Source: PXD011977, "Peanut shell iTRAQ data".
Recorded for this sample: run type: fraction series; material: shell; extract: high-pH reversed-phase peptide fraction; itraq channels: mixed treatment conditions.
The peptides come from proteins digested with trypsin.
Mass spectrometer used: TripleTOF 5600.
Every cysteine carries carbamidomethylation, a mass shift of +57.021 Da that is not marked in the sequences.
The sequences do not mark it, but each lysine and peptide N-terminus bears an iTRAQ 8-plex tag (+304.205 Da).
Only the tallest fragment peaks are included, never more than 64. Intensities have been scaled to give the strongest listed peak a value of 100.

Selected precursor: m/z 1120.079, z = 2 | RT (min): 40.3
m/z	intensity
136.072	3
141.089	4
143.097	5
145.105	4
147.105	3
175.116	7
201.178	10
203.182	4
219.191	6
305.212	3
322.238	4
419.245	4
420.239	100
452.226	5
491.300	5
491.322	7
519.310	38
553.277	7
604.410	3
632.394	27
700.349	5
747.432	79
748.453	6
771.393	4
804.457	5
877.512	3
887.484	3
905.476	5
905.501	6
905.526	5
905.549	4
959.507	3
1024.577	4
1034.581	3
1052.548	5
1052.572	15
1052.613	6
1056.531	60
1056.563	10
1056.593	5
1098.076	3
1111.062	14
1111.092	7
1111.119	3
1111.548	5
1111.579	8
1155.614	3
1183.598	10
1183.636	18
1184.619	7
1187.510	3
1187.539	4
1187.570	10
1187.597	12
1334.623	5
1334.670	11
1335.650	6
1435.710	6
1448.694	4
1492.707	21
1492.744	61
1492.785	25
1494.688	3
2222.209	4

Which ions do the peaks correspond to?
175.116 is y1; 452.226 is y4; 553.277 is y5; 700.349 is y6; 771.393 is y7; 1056.531 is y10; 1187.539 is y11; 1334.623 is y12; 1492.707 is y14; 420.239 is b1; 519.310 is b2; 632.394 is b3; 747.432 is b4; 905.476 is b6; 1052.548 is b7; 1183.598 is b8; 887.484 is b6-H2O; 491.322 is a2; 1111.062 is precursor-H2O++; 1111.548 is precursor-NH3++; 305.212 is cleaved tag

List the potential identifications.
DVLDGTFMPSTAFTGGYR
Certainty: 99%

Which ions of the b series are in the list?
b1, b2, b3, b4, b6, b7 and b8.

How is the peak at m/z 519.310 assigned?
The signal at m/z 519.310 is annotated b2: the first 2 residues (DV), charge 1+.

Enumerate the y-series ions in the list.
y1, y4, y5, y6, y7, y10, y11, y12 and y14.

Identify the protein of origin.
Allene oxide synthase (Ahy_A03g016596, A0A445E3T0), residues 96 to 113 (not unique: other genes encoding it, 1).